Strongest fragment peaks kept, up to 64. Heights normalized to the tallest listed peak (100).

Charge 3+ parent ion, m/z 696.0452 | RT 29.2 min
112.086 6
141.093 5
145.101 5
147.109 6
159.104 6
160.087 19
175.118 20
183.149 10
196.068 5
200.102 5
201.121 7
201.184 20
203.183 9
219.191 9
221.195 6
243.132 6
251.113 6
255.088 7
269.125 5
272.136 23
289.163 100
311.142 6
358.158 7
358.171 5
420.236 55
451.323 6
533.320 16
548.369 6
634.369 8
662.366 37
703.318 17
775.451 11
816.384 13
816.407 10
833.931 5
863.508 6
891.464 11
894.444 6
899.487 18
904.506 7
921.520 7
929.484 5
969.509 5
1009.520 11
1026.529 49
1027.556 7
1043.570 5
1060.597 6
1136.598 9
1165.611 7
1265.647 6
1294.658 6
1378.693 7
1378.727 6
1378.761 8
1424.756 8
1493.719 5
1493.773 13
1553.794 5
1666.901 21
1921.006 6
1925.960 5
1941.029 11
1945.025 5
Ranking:
#1 (+304.21)-DLEIERPILGQNDNR [99%]
Precursor mass error: +0.8 ppm | Matched intensity: 61% | Backbone bonds with an ion: 11 of 14 | Source protein: Protein NDRG3 (Ndrg3, Q9QYF9) | Protein positions: 234-248 | Protein's organism: Mus musculus | Observed mass: 2085.114 Da | Residues the ladder does not order: G10-D13
Matched peaks: 112.086 -> immonium R-NH3, 175.118 -> y1, 243.132 -> LE internal, 272.136 -> y2-NH3, 289.163 -> y2, 420.236 -> b1, 533.320 -> b2, 634.369 -> a3, 662.366 -> b3, 703.318 -> y6, 775.451 -> b4, 816.407 -> y7, 833.931 -> y14²⁺, 899.487 -> b13²⁺, 904.506 -> b5, 929.484 -> y8, 1009.520 -> y9-NH3, 1026.529 -> y9, 1043.570 -> b6-NH3, 1060.597 -> b6, 1165.611 -> y10-NH3, 1294.658 -> y11-NH3, 1424.756 -> y12, 1553.794 -> y13, 1666.901 -> y14

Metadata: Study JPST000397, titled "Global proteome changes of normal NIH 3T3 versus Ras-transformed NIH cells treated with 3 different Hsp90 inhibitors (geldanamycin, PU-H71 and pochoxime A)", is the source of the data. The sample was sourced from Mus musculus. Experimental condition: material: cultured fibroblast cells; time: 24 h treatment; medium: DMEM with 10% fetal bovine serum; mixed in run: normal NIH-3T3 and Ras-transformed NIH-3T3 cells treated with vehicle (DMSO), geldanamycin, PU-H71 or pochoxime A. Digest: trypsin. Mass spectrometer used: TripleTOF 5600.